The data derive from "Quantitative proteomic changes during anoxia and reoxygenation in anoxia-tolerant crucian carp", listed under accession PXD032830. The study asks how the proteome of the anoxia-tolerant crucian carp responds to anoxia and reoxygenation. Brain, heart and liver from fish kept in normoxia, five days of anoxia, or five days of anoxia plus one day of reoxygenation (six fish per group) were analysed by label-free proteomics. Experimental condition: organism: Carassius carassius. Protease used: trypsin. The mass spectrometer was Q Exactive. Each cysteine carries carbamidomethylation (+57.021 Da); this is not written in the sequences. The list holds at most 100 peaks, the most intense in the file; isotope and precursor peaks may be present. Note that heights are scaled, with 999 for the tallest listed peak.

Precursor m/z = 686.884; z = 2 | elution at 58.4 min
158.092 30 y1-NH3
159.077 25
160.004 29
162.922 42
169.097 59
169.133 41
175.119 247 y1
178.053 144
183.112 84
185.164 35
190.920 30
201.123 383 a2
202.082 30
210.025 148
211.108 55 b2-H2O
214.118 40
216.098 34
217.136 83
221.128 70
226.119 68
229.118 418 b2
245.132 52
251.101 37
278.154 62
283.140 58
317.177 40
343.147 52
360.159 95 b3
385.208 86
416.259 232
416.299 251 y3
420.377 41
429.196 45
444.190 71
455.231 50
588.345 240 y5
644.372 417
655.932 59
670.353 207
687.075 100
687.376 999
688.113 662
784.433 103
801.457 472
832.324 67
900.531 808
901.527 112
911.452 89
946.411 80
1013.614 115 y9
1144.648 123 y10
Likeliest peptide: EVMVVNIGDKLR
ID confidence: 0.90
Molecular formula: C59H105N17O18S
Matched intensity: 25%
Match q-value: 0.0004
Neutral mass: 1371.753 Da